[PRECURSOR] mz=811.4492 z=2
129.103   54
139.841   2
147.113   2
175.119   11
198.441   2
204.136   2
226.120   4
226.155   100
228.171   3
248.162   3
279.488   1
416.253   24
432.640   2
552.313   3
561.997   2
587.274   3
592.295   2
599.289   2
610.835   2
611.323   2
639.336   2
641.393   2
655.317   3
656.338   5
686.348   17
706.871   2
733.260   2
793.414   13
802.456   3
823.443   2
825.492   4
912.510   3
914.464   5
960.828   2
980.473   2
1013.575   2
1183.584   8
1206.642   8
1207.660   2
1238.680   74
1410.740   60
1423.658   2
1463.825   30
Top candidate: SAPKPQTSPSPKPATK
Match probability: 0.99
Alternative assignments: none
Mods: none | Elemental formula: C71H120N20O23 | Error: +0.2 ppm | Explained intensity: 45% | Cleavages seen: 9 of 15 | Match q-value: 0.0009 | Source protein: Adenylyl cyclase-associated protein 1 (Cap1, P40124) | Residues: 300-315 | Observed mass: 1620.884 Da | Order not shown by the fragments: S1-A2, P3-K4, P5-Q6, P9-S10, P11-K12, P13-A14
Annotated peaks: y1 = 147.113 | y2 = 248.162 | y4 = 416.253 | y6 = 641.393 | y8 = 825.492 | y9 = 912.510 | y10 = 1013.575 | y12 = 1238.680 | y14 = 1463.825 | b12 = 1206.642 | y1-H2O = 129.103 | y12-H2O^2 = 610.835 | y12-NH3^2 = 611.323 | precursor-H2O^2 = 802.456 | int(PKPQT) = 552.313

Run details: The specimen is from Mus musculus. Recorded for this sample: strain: NOD; material: pancreatic islets. The peptides result from digestion with trypsin. The instrument in this experiment was timsTOF. The peak lists were processed by MaxQuant, which moves fragments of known charge to their 1+ m/z.